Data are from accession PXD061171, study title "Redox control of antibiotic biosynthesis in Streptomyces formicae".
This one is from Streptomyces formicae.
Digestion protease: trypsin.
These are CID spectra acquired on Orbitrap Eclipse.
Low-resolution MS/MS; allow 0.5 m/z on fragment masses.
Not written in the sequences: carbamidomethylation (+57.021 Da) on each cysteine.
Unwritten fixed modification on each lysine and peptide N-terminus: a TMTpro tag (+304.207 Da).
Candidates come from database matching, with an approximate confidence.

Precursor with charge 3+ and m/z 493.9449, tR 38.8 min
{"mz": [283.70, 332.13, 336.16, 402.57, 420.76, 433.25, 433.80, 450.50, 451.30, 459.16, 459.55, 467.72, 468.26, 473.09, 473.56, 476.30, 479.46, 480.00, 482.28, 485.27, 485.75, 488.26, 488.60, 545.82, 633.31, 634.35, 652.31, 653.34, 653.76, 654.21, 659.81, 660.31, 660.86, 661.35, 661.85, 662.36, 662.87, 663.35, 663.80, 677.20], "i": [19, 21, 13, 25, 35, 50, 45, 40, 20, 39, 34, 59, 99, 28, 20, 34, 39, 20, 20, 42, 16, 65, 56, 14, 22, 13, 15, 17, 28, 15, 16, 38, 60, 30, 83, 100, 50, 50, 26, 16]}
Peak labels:
parent-H2O+++	488.26
b10++	653.76
y6	633.31
b3++	332.13
b8++	545.82
Proposed sequence: SRDAITAATNR
Probability: 90%
Lower-ranked matches: none found
Modifications: only the fixed ones; Theoretical neutral mass: 1478.8126 Da; Error: +0.2 ppm; Explained intensity: 10%; Backbone bonds with an ion: 4 of 10; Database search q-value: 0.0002; From protein: Chaperone protein ClpB (clpB, A0A291QCB4); Position in protein: 9-19; Protein's organism: Streptomyces formicae; Neutral mass: 1478.813 Da; Residues whose order the peaks leave open: S1-D3, A4-I5, T6-A8, T9-N10